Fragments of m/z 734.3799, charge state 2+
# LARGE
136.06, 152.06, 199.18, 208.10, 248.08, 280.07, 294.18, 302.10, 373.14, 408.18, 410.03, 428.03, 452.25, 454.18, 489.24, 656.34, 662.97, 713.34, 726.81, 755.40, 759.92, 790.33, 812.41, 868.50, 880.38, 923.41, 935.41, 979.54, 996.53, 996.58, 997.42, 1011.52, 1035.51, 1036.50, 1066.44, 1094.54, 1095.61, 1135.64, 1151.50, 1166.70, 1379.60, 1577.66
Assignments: 294.18: y2 +FK, 452.25: y4 +GT, 656.34: y6 +GF, 755.40: y7 +V, 868.50: y8 +L, 996.53: y9 +Q, 1095.61: y10 +V, 302.10: b3 +EGD, 373.14: b4 +A, 713.34: b7 +VQL, 812.41: b8 +V, 979.54: y9-NH3, 454.18: b5-H2O
Assignment: EGDAVQLVGFGTFK, 99%
PTMs: none; Calculated monoisotopic mass: 1466.7405 Da; Error: +3.2 ppm; Matched intensity: 44%; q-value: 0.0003; Protein match: DNA-binding protein HU-alpha (hupA, P0ACF2); Measured neutral mass: 1466.745 Da

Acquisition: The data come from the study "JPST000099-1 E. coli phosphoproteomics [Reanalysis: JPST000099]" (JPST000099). The sample was obtained from Escherichia coli. Sample conditions: extract: phosphopeptide enrichment. Digestion of the proteins employed trypsin. These spectra were measured on TripleTOF 5600.